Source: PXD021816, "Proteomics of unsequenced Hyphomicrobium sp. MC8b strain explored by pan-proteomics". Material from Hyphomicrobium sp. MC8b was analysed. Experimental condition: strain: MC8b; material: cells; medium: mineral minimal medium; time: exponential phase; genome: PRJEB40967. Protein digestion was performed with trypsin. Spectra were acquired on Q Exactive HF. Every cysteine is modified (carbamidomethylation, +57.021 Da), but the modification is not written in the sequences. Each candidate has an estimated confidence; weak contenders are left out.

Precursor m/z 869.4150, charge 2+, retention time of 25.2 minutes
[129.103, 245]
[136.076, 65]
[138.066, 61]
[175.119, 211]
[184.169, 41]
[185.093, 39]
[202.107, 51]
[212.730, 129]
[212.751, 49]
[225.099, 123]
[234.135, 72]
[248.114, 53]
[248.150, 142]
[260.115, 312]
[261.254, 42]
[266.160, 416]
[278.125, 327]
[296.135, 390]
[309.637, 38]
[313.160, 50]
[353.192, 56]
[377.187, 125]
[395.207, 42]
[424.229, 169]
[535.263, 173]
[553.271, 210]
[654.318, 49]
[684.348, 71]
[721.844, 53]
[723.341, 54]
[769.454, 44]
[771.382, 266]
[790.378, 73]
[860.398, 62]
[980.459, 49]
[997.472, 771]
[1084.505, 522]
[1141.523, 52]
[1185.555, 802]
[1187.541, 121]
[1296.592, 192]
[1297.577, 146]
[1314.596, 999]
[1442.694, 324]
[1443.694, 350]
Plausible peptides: {"ASHKETSPESAGFFSR": "99%"}
Mods: none; Molecular formula: C75H112N22O26; Theoretical neutral mass: 1736.8118 Da; Intensity explained: 80%; Backbone bonds with an ion: 9 of 15; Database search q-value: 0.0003; Observed mass: 1736.815 Da; Residues whose order the peaks leave open: A1-S2, P8-E9, A11-S15
Identified fragments:
y1	175.119
y6	684.348
y7	771.382
y9	997.472
y10	1084.505
y11	1185.555
y12	1314.596
y13	1442.694
y13^2	721.844
y14^2	790.378
b3	296.135
b4	424.229
b5	553.271
b6	654.318
y9-NH3	980.459
y12-H2O	1296.592
y12-NH3	1297.577
b3-H2O	278.125
b5-H2O	535.263
b7-H2O	723.341
precursor-H2O^2	860.398
internal SP	185.093
internal SH	225.099
internal HK	266.160
internal SHK	353.192
y13 13C	1443.694